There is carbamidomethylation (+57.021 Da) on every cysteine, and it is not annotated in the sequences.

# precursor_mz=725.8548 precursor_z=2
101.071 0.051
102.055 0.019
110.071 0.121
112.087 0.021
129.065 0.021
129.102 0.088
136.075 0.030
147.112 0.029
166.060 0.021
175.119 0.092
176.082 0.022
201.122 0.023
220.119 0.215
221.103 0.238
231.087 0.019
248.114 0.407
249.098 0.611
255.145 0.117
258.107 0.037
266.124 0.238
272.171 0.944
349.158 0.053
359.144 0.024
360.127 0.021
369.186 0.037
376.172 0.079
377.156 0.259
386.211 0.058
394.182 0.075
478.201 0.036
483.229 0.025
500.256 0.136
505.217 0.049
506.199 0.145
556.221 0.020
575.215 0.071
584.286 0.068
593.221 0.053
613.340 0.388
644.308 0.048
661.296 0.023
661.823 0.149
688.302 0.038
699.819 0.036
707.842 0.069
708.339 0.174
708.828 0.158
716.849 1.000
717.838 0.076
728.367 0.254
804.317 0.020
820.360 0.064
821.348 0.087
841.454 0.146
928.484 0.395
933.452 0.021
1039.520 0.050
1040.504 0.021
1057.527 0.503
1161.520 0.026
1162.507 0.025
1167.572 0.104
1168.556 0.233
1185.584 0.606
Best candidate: QHQESLDINNPR (firm, 99%)
Modifications: none
Molecular formula: C59H95N21O22
Theoretical neutral mass: 1449.6961 Da
Precursor mass error: -0.7 ppm
Explained intensity: 83%
Bonds covered: 11 of 11
Protein: unspecific monooxygenase (Cyp2c65, Q148B1)
Protein positions: 250-261
Protein's organism: Mus musculus
Residues whose order the peaks leave open: none
Labelled peaks:
101.071 0.051 [a1]
102.055 0.019 [imm(E)]
110.071 0.121 [imm(H)]
112.087 0.021 [imm(R-NH3)]
129.065 0.021 [unknown]
129.102 0.088 [unknown]
136.075 0.030 [unknown]
147.112 0.029 [unknown]
166.060 0.021 [unknown]
175.119 0.092 [y1]
176.082 0.022 [unknown]
201.122 0.023 [SL internal]
220.119 0.215 [unknown]
221.103 0.238 [unknown]
231.087 0.019 [unknown]
248.114 0.407 [b2-H2O]
249.098 0.611 [b2-NH3]
255.145 0.117 [y2-NH3]
258.107 0.037 [QE internal]
266.124 0.238 [b2]
272.171 0.944 [y2]
349.158 0.053 [unknown]
359.144 0.024 [unknown]
360.127 0.021 [unknown]
369.186 0.037 [y3-NH3]
376.172 0.079 [b3-H2O]
377.156 0.259 [b3-NH3]
386.211 0.058 [y3]
394.182 0.075 [b3]
478.201 0.036 [unknown]
483.229 0.025 [y4-NH3]
500.256 0.136 [y4]
505.217 0.049 [b4-H2O]
506.199 0.145 [b4-NH3]
556.221 0.020 [unknown]
575.215 0.071 [unknown]
584.286 0.068 [y10-H2O²⁺]
593.221 0.053 [unknown]
613.340 0.388 [y5]
644.308 0.048 [unknown]
661.296 0.023 [unknown]
661.823 0.149 [y11²⁺]
688.302 0.038 [unknown]
699.819 0.036 [unknown]
707.842 0.069 [unknown]
708.339 0.174 [unknown]
708.828 0.158 [unknown]
716.849 1.000 [p-H2O²⁺]
717.838 0.076 [unknown]
728.367 0.254 [y6]
804.317 0.020 [unknown]
820.360 0.064 [b7-H2O]
821.348 0.087 [b7-NH3]
841.454 0.146 [y7]
928.484 0.395 [y8]
933.452 0.021 [unknown]
1039.520 0.050 [y9-H2O]
1040.504 0.021 [y9-NH3]
1057.527 0.503 [y9]
1161.520 0.026 [b10-H2O]
1162.507 0.025 [b10-NH3]
1167.572 0.104 [y10-H2O]
1168.556 0.233 [y10-NH3]
1185.584 0.606 [y10]

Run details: The analysed material came from Mus musculus. Recorded for this sample: genotype: wild type; material: intestine; extract: integral membrane fraction (carbonate-extracted); time: adult. Proteins were cut into peptides with trypsin.